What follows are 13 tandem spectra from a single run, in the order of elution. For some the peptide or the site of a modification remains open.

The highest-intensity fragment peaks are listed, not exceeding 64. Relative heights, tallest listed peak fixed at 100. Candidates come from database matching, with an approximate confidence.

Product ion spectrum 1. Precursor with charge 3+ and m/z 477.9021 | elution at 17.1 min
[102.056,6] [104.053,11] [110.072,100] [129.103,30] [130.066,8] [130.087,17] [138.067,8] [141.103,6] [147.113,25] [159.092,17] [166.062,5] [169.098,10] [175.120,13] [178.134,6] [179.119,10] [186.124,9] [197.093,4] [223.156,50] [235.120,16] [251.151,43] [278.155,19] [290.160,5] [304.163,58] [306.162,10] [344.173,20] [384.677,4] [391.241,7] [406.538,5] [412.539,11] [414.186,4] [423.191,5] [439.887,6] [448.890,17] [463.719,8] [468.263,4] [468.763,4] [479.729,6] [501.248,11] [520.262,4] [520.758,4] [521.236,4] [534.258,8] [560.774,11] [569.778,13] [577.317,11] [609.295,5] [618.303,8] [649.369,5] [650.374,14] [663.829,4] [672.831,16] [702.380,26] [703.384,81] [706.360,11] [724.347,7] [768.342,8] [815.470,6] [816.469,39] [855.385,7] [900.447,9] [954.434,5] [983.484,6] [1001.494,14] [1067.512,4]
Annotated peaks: y1 +K = 147.113 | y2 +M = 278.155 | y3 +L = 391.241 | y4 +W = 577.317 | y5 +E = 706.360 | y7 +GH = 900.447 | y8 +T = 1001.494 | y8²⁺ = 501.248 | y9²⁺ +H = 569.778 | y10²⁺ +P = 618.303 | y10³⁺ = 412.539 | b2 +N[Ammonia-loss]V = 197.093 | b8 = 855.385 | b9²⁺ +W = 521.236 | y1-H2O = 129.103 | y1-NH3 = 130.087 | y8-H2O = 983.484 | y9-H2O²⁺ = 560.774 | y10-H2O²⁺ = 609.295 | a2 = 169.098 | Imm-E = 102.056 | Imm-M = 104.053 | Imm-H = 110.072 | Imm-W = 159.092
Interpretation: N[Ammonia-loss]VPHTGHEWLMK, 75% or none of these, 25%

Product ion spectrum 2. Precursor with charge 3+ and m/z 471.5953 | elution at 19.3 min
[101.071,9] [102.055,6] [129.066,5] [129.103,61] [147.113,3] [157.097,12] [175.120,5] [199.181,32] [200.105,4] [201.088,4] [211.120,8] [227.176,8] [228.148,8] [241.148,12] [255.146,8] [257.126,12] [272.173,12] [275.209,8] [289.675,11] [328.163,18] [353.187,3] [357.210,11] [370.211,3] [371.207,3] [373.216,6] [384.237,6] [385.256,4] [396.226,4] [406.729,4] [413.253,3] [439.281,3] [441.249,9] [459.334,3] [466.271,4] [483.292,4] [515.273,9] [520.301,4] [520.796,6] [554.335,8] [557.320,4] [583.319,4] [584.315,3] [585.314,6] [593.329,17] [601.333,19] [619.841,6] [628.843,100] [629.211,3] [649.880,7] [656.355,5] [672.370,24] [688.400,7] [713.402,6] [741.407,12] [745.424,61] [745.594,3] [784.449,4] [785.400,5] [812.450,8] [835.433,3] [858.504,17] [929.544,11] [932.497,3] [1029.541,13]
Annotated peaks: y1 +R = 175.120 | y7 = 932.497 | y8 +P = 1029.541 | y8²⁺ = 515.273 | y9²⁺ +R = 593.329 | y10²⁺ +A = 628.843 | b2 +GV = 157.097 | b4 +AR = 384.237 | b5²⁺ +P = 241.148 | b11²⁺ = 619.841 | y9-H2O²⁺ = 584.315 | a2 = 129.103 | Imm-E = 102.055
Interpretation: GVARPW[Oxidation]DVELVR, 30% or none of these, 70%

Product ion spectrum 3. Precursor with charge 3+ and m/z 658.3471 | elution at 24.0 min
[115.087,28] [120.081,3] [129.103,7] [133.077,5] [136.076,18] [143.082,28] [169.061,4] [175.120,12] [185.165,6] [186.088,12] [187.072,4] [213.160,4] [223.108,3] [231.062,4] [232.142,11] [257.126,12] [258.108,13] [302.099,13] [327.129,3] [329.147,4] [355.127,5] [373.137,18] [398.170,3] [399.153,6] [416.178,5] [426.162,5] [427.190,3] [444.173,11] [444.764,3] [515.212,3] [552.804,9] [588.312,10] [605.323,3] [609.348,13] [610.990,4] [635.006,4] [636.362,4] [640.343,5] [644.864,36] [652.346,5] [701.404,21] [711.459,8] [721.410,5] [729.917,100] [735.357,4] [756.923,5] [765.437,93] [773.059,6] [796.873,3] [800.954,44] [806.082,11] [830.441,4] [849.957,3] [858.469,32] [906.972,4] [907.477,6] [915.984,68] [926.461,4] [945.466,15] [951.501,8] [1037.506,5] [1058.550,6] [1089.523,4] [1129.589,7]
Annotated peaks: nothing assigned
Interpretation: none found

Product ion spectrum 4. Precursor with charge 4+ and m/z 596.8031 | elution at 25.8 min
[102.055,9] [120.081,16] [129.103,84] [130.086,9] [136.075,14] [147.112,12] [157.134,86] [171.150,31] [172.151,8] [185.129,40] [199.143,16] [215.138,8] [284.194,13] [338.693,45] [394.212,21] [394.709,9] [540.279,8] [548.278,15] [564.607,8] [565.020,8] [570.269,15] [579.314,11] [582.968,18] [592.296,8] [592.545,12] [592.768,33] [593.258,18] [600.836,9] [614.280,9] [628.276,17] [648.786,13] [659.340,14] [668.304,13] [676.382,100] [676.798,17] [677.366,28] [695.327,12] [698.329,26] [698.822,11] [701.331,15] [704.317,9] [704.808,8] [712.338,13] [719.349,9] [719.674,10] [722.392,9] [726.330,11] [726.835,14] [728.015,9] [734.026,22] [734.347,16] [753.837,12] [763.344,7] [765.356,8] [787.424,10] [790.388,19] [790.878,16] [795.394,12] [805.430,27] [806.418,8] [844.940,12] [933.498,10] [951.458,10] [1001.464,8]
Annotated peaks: y1 +K = 147.112 | y4 +ERF = 579.314 | y5 +P = 676.382 | y5²⁺ = 338.693 | y6 +E = 805.430 | y7 +K = 933.498 | y10²⁺ +APV = 600.836 | y17²⁺ = 1001.464 | y19³⁺ +VV = 734.026 | b2 +AI = 185.129 | b3 +V = 284.194 | b15²⁺ = 790.388 | y1-H2O = 129.103 | y1-NH3 = 130.086 | y5-NH3 = 659.340 | y6-H2O = 787.424 | y6-H2O²⁺ = 394.212 | a2 = 157.134 | prec-H2O⁴⁺ = 592.296 | prec-NH3⁴⁺ = 592.545 | prec³⁺ = 795.394 | int VV-CO = 171.150 | int VV = 199.143 | Imm-E = 102.055 | Imm-F = 120.081 | int VV-CO+i = 172.151
Interpretation: AIVVDSPTTFDAPVKEPERFK with a calcium ion in place of two protons (+37.947 Da) (unlocalised), 40% or none of these, 60%

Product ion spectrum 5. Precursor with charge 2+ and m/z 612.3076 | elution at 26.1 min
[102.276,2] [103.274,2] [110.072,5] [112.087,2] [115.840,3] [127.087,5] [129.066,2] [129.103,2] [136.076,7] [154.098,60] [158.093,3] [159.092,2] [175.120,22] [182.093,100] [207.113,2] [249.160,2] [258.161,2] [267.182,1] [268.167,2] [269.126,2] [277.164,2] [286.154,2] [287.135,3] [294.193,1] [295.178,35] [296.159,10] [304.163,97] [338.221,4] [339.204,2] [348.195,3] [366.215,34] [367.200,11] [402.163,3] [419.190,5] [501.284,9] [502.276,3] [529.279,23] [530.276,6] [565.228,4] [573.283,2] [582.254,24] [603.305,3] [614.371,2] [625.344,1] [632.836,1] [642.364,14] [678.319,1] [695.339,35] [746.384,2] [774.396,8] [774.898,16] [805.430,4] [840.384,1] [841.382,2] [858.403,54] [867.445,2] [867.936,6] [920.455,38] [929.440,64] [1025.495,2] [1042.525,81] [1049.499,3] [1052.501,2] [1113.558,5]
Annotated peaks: nothing assigned
Interpretation: not identified

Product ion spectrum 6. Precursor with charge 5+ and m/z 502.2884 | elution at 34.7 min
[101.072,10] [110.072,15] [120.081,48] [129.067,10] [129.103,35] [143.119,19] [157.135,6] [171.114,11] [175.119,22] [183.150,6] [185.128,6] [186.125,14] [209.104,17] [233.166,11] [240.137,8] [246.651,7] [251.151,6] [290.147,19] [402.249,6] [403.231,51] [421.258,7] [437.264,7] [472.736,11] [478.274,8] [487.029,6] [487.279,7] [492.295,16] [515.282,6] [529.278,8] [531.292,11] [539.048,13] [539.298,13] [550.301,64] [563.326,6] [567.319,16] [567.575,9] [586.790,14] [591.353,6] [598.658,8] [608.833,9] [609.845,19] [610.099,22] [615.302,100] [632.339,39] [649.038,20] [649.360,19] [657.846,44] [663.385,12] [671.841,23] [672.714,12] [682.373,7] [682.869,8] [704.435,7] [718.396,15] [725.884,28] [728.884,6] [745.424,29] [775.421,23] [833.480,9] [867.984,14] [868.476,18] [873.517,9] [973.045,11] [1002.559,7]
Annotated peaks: y1 +R = 175.119 | y3 +NL = 402.249 | y4 +E = 531.292 | y10²⁺ = 608.833 | y11²⁺ +F = 682.373 | y12²⁺ +S = 725.884 | y13²⁺ +V = 775.421 | y15²⁺ +GK = 867.984 | y17²⁺ +PI = 973.045 | y17³⁺ = 649.038 | y18³⁺ +A = 672.714 | y19³⁺ +H = 718.396 | b2 +AG = 129.067 | b5 +IIH = 492.295 | b5²⁺ = 246.651 | b6 +A = 563.326 | a2 = 101.072 | int GIIH = 421.258 | Imm-H = 110.072 | Imm-F = 120.081 | y11²⁺+i = 682.869
Interpretation: AGIIHAPIGKVSFDT[Formyl]TKLVENLR, 40% or AGIIHAPIGKVSFDTT[Formyl]KLVENLR, 40% or none of these, 20%
These differ only in where the modification sits.

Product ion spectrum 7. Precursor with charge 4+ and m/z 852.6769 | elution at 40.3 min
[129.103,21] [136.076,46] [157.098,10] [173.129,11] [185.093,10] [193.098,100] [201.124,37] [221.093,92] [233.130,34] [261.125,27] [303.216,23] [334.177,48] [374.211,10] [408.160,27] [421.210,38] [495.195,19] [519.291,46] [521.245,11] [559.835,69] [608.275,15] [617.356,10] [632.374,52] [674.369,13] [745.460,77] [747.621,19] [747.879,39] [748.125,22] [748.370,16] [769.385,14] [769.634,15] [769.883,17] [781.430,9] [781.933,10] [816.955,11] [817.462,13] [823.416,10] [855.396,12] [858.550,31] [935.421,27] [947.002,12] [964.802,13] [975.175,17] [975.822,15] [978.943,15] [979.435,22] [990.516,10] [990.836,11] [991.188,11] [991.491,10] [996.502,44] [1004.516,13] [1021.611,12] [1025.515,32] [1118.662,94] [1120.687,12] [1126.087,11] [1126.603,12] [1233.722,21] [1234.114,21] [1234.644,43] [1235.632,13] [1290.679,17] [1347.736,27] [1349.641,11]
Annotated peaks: nothing assigned
Interpretation: no peptide assigned

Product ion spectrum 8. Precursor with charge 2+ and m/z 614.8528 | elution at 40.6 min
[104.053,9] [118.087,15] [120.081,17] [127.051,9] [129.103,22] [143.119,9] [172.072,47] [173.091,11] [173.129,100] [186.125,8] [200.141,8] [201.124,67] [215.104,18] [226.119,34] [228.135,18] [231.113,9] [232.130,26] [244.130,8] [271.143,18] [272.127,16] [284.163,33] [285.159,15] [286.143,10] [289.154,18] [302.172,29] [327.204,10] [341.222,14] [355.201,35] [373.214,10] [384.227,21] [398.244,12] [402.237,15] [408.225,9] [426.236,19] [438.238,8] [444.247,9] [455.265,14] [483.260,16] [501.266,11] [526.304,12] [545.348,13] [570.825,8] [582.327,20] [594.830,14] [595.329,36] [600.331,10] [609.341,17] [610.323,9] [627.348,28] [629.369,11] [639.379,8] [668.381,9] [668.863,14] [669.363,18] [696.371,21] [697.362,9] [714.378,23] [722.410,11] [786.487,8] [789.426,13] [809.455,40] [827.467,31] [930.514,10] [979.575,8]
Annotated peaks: y1 +V = 118.087 | y2 +N = 232.130 | y3 +G = 289.154 | y4 +L = 402.237 | y6 +NL = 629.369 | b2 +SL = 201.124 | b3 +T = 302.172 | b4 +A = 373.214 | b5 +A = 444.247 | b6 +G = 501.266 | b7 +V = 600.331 | b8 +N = 714.378 | b9 +L = 827.467 | y2-NH3 = 215.104 | y3-H2O = 271.143 | y3-NH3 = 272.127 | y4-H2O = 384.227 | b3-H2O = 284.163 | b4-H2O = 355.201 | b5-H2O = 426.236 | b6-H2O = 483.260 | b7-H2O = 582.327 | b8-H2O = 696.371 | b8-NH3 = 697.362 | b9-H2O = 809.455 | b11-H2O = 979.575 | a2 = 173.129 | int GN = 172.072 | int TA = 173.091 | int NL-CO = 200.141 | int TAA-H2O = 226.119 | int NL = 228.135 | int TAA = 244.130 | int LGN = 285.159 | int VNL = 327.204 | int NLL = 341.222 | int NLLG = 398.244
Interpretation: SLTAAGVNLLGNV, 99%

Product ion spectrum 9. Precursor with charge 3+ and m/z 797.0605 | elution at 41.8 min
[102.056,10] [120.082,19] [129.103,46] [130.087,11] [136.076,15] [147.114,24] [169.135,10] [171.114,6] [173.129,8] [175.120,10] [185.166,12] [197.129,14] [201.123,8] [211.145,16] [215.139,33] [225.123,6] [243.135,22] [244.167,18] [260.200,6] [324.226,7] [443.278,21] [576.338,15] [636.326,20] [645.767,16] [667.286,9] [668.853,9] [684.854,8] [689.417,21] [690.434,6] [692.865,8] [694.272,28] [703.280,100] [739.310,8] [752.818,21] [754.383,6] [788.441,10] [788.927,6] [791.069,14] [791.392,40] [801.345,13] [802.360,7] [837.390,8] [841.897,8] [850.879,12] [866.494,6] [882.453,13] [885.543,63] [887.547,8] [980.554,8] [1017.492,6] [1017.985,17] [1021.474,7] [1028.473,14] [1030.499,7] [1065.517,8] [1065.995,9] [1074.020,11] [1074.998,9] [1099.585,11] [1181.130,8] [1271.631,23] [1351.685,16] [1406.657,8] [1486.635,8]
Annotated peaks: y1 +K = 147.114 | y2 +L = 260.200 | y6 = 576.338 | y7 +I = 689.417 | y9 +PV = 885.543 | y9²⁺ = 443.278 | y14 = 1406.657 | y16²⁺ +EF = 841.897 | y19²⁺ +STY = 1017.492 | y20²⁺ +L = 1074.020 | b2 +EL = 243.135 | y1-H2O = 129.103 | y1-NH3 = 130.087 | y4-NH3²⁺ = 201.123 | y20-NH3²⁺ = 1065.517 | b2-H2O = 225.123 | b13-H2O = 1486.635 | a1 = 102.056 | a2 = 215.139 | prec-H2O³⁺ = 791.069 | prec-NH3³⁺ = 791.392 | Imm-F = 120.082 | Imm-Y = 136.076
Interpretation: ELLSTYEFPGDDVPVITGSALK plus a calcium ion in place of two protons (+37.947 Da), site not determined, 40% or none of these, 60%

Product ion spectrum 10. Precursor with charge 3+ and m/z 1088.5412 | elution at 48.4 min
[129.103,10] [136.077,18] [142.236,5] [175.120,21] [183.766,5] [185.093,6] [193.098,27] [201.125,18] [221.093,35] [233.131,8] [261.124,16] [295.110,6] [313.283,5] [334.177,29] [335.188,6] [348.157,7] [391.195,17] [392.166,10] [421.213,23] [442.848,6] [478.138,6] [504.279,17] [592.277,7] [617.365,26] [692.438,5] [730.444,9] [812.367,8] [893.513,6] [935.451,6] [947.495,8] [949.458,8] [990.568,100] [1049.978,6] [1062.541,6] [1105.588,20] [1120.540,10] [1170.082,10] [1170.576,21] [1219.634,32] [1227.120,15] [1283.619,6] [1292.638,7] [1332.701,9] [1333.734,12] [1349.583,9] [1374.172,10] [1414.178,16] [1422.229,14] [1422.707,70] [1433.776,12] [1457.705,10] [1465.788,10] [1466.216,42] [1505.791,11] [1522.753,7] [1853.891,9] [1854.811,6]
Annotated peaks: nothing assigned
Interpretation: not identified

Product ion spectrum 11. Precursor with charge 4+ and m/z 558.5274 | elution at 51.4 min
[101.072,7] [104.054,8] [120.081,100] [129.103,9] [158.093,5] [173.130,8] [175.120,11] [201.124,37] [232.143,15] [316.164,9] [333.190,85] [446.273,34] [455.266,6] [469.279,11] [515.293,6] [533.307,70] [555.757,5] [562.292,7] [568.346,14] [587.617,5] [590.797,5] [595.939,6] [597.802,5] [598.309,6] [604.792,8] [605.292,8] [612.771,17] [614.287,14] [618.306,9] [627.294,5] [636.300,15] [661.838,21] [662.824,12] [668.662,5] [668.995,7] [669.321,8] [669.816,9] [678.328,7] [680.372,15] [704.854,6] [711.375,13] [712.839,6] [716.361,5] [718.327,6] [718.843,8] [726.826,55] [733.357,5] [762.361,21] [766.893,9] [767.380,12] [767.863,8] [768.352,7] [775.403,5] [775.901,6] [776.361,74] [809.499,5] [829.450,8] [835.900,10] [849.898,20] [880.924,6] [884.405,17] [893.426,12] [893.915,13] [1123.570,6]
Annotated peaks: y1 +R = 175.120 | y2 +G = 232.143 | y3 +T = 333.190 | y4 +I = 446.273 | y5 +S = 533.307 | y6 +F = 680.372 | y11²⁺ = 636.300 | b6 = 716.361 | b7 +L = 829.450 | b11²⁺ = 669.321 | b12²⁺ +D = 726.826 | b13²⁺ +V = 776.361 | b14²⁺ +F = 849.898 | b15²⁺ +S = 893.426 | y1-NH3 = 158.093 | y3-NH3 = 316.164 | y5-H2O = 515.293 | y11-H2O²⁺ = 627.294 | b12-NH3²⁺ = 718.327 | b13-NH3²⁺ = 767.863 | b15-H2O²⁺ = 884.405 | a2 = 201.124 | Imm-M = 104.054 | Imm-F = 120.081
Interpretation: DIDKPFLMPIEDVFSITGR + a potassium ion in place of a proton (+37.956 Da) (site open), 90%

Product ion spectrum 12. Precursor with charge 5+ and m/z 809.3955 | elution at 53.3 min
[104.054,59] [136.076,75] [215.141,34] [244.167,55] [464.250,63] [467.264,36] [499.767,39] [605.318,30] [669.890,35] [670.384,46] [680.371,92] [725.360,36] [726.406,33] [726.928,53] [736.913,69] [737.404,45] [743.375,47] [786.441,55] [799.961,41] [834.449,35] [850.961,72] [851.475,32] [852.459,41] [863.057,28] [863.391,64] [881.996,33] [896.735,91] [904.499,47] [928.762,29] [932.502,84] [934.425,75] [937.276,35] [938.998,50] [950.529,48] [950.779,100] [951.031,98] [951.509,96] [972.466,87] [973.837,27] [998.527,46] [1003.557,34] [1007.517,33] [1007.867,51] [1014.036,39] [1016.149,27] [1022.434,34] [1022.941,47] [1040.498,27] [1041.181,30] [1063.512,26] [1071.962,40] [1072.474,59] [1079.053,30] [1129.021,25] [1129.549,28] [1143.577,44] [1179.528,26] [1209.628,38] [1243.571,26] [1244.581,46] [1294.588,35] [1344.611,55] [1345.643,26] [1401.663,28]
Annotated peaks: y19²⁺ = 1022.434 | y20²⁺ +V = 1071.962 | y23²⁺ +ETL = 1243.571 | y24³⁺ +T = 863.057 | y25²⁺ +T = 1344.611 | y25³⁺ = 896.735 | y26³⁺ +L = 934.425 | b8 = 743.375 | b11 +IAA = 998.527 | b12 +M = 1129.549 | b8-H2O = 725.360 | a3 = 244.167 | Imm-M = 104.054 | y24³⁺+i = 863.391 | y19²⁺+i = 1022.941
Interpretation: SALQNAASIAAMILTTETLVAEKPEKEKDTGMGGGM[Oxidation]PPM + a potassium ion in place of a proton (+37.956 Da) (site open), 15% or SALQNAASIAAMILTTETLVAEKPEKEKDTGM[Oxidation]GGGMPPM with a potassium ion in place of a proton (+37.956 Da); the site is not settled, 15% or SALQNAASIAAMILTTETLVAEKPEKEKDTGMGGGMPPM[Oxidation] with a potassium ion in place of a proton (+37.956 Da); the site is not settled, 5% or none of these, 65%
These differ only in where the modification sits.

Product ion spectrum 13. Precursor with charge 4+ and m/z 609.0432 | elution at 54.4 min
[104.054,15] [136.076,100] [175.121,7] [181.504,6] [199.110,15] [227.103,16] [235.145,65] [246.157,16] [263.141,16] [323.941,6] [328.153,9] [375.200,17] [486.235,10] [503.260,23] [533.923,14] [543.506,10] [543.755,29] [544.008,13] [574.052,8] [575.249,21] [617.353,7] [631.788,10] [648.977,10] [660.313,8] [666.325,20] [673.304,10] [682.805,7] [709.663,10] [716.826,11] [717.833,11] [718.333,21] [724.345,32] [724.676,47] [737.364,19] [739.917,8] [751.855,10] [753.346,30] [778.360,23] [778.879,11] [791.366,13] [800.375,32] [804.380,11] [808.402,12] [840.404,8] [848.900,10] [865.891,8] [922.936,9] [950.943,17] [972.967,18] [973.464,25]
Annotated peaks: y1 +R = 175.121 | y2 +A = 246.157 | y3 +E = 375.200 | y4 +Q = 503.260 | y5 +Y = 666.325 | y6 +A = 737.364 | y7 +A = 808.402 | y13²⁺ = 751.855 | y14²⁺ +P = 800.375 | y15²⁺ +M = 865.891 | y17²⁺ +TL = 972.967 | b2 +YV = 263.141 | y4-NH3 = 486.235 | y7-NH3 = 791.366 | a2 = 235.145 | int PE-CO = 199.110 | int PE = 227.103 | int PET = 328.153 | Imm-M = 104.054 | Imm-Y = 136.076 | y17²⁺+i = 973.464
Interpretation: YVPETLMPALEELTAAYQEAR with a potassium ion in place of a proton (+37.956 Da) (unlocalised), 90%

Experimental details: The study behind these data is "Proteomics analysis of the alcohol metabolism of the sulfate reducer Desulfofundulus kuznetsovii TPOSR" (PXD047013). Sample source (organism): Desulfofundulus sp. TPOSR. Cleavage enzyme: trypsin. MS/MS on Orbitrap Exploris 480, fragmentation by HCD.